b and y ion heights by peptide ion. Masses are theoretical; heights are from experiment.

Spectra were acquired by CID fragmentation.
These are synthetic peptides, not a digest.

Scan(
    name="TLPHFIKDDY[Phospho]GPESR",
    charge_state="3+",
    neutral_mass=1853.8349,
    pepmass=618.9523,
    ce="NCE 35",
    data=[
    (215.14, 38, "b(2)"),
    (262.15, 57, "y(2)"),
    (488.25, 19, "y(4)"),
    (509.68, 19, "y(8)^2+"),
    (534.28, 75, "b(9)^2+"),
    (545.27, 38, "y(5)"),
    (573.73, 94, "y(9)^2+"),
    (596.32, 75, "b(5)"),
    (630.27, 19, "y(10)^2+"),
    (703.80, 151, "y(11)^2+"),
    (709.40, 19, "b(6)"),
    (772.33, 94, "y(12)^2+"),
    (788.30, 57, "y(6)"),
    (797.35, 75, "b(13)^2+"),
    (820.86, 999, "y(13)^2+")
]
)

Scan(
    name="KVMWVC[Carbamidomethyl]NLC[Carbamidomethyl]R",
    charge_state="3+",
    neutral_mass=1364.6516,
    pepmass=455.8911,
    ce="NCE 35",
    data=[
    (175.12, 110, "y(1)"),
    (224.62, 30, "y(3)^2+"),
    (228.17, 60, "b(2)"),
    (273.15, 40, "b(4)^2+"),
    (281.64, 120, "y(4)^2+"),
    (322.68, 270, "b(5)^2+"),
    (335.15, 500, "y(2)"),
    (359.21, 290, "b(3)"),
    (361.66, 609, "y(5)^2+"),
    (402.70, 909, "b(6)^2+"),
    (411.19, 430, "y(6)^2+"),
    (448.23, 300, "y(3)"),
    (459.72, 20, "b(7)^2+"),
    (504.23, 689, "y(7)^2+"),
    (516.26, 519, "b(8)^2+"),
    (545.29, 539, "b(4)"),
    (562.28, 999, "y(4)"),
    (569.75, 170, "y(8)^2+"),
    (596.28, 170, "b(9)^2+"),
    (619.29, 110, "y(9)^2+"),
    (644.36, 669, "b(5)"),
    (722.31, 370, "y(5)"),
    (804.39, 70, "b(6)"),
    (918.43, 40, "b(7)")
]
)

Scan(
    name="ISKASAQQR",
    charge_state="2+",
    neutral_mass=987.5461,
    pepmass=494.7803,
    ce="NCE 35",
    data=[
    (175.12, 80, "y(1)"),
    (200.63, 30, "b(4)^2+"),
    (201.12, 140, "b(2)"),
    (295.16, 10, "y(5)^2+"),
    (303.18, 90, "y(2)"),
    (329.22, 100, "b(3)"),
    (330.67, 50, "y(6)^2+"),
    (343.70, 20, "b(7)^2+"),
    (394.72, 979, "y(7)^2+"),
    (400.26, 210, "b(4)"),
    (407.72, 80, "b(8)^2+"),
    (431.24, 140, "y(3)"),
    (438.24, 629, "y(8)^2+"),
    (487.29, 40, "b(5)"),
    (502.27, 70, "y(4)"),
    (558.32, 60, "b(6)"),
    (589.31, 609, "y(5)"),
    (660.34, 999, "y(6)"),
    (686.38, 20, "b(7)"),
    (788.44, 130, "y(7)"),
    (814.44, 70, "b(8)"),
    (875.47, 50, "y(8)")
]
)